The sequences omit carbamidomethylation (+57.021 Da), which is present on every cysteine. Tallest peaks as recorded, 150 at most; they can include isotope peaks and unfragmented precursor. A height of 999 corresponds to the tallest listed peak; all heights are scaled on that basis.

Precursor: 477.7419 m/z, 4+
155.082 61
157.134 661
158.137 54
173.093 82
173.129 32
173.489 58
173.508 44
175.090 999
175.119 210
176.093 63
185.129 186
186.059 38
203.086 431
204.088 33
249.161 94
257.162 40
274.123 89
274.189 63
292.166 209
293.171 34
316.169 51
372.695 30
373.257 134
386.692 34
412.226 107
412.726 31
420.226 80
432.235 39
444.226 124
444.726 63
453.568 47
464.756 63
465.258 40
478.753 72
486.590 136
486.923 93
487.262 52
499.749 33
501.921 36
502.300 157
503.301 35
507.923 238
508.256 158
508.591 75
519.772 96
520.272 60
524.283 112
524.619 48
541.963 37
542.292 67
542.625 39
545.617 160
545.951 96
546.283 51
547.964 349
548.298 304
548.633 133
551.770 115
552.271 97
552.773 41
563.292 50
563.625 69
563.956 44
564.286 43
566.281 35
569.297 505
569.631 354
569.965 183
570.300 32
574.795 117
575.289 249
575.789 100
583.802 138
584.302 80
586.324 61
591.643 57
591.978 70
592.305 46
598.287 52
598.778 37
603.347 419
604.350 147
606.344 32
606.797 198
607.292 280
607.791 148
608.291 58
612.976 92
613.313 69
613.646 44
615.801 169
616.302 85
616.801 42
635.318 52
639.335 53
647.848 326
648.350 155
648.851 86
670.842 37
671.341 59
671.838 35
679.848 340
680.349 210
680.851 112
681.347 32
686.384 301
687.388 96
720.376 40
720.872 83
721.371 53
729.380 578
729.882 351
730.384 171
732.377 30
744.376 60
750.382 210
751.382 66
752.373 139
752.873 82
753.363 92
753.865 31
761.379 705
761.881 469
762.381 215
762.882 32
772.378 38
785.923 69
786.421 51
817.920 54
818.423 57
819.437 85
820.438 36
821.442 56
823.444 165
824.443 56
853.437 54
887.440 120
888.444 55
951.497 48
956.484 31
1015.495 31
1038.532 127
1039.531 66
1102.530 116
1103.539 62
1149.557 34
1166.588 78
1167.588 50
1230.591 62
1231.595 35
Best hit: AMAIYKQSQHM[Oxidation]TEVVR (almost certain)
Formula: C81H134N24O25S2; Theoretical neutral mass: 1906.9393 Da; Error: -0.4 ppm; Matched intensity: 79%; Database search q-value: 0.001; Organism: Homo sapiens; Neutral mass: 1906.938 Da; Stretches of unproven order: none
Peak identities:
175.12 y1
274.19 y2
373.26 y3
502.30 y4
603.35 y5
750.38 y6
887.44 y7
444.23 y7++
1015.50 y8
1102.53 y9
551.77 y9++
1230.59 y10
615.80 y10++
679.85 y11++
453.57 y11+++
761.38 y12++
507.92 y12+++
817.92 y13++
545.62 y13+++
853.44 y14++
569.30 y14+++
612.98 y15+++
203.09 b2
274.12 b3
257.16 y2-NH3
586.32 y5-NH3
686.38 y6-CH4SO
732.38 y6-H2O
823.44 y7-CH4SO
412.23 y7-CH4SO++
951.50 y8-CH4SO
1038.53 y9-CH4SO
519.77 y9-CH4SO++
1166.59 y10-CH4SO
583.80 y10-CH4SO++
606.80 y10-H2O++
607.29 y10-NH3++
647.85 y11-CH4SO++
670.84 y11-H2O++
671.34 y11-NH3++
729.38 y12-CH4SO++
752.37 y12-H2O++
785.92 y13-CH4SO++
821.44 y14-CH4SO++
175.09 a2
157.13 AI-CO internal
185.13 AI internal
292.17 YK internal
316.17 MAI internal
420.23 YKQ internal
158.14 AI-CO internal isotope
176.09 a2 isotope
204.09 b2 isotope
293.17 YK internal isotope
412.73 y7-CH4SO++ isotope
444.73 y7++ isotope
503.30 y4 isotope
508.26 y12+++ isotope
508.59 y12+++ 2nd isotope
520.27 y9-CH4SO++ isotope
545.95 y13+++ isotope
546.28 y13+++ 2nd isotope
552.27 y9++ isotope
552.77 y9++ 2nd isotope
569.63 y14+++ isotope
569.97 y14+++ 2nd isotope
570.30 y14+++ 3rd isotope
584.30 y10-CH4SO++ isotope
604.35 y5 isotope
607.79 y10-NH3++ isotope
608.29 y10-NH3++ 2nd isotope
613.31 y15+++ isotope
613.65 y15+++ 2nd isotope
616.30 y10++ isotope
616.80 y10++ 2nd isotope
648.35 y11-CH4SO++ isotope
648.85 y11-CH4SO++ 2nd isotope
671.84 y11-NH3++ isotope
680.35 y11++ isotope
680.85 y11++ 2nd isotope
681.35 y11++ 3rd isotope
687.39 y6-CH4SO isotope
729.88 y12-CH4SO++ isotope
730.38 y12-CH4SO++ 2nd isotope
751.38 y6 isotope
752.87 y12-H2O++ isotope
761.88 y12++ isotope
762.38 y12++ 2nd isotope
762.88 y12++ 3rd isotope
786.42 y13-CH4SO++ isotope
818.42 y13++ isotope
824.44 y7-CH4SO isotope
888.44 y7 isotope
1039.53 y9-CH4SO isotope
1103.54 y9 isotope
1167.59 y10-CH4SO isotope
1231.60 y10 isotope

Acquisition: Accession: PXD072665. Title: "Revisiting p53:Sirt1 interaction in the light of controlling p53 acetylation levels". The sample was taken from Homo sapiens. The sample: material: recombinant acetylated p53 with Sirt1; genotype: p53 wild type (tetrameric), acetylated by p300; treatment: Sirt1 deacetylation with NAD+; time: 0 min after Sirt1 addition; extract: ArgC digest. Ions fragmented via HCD.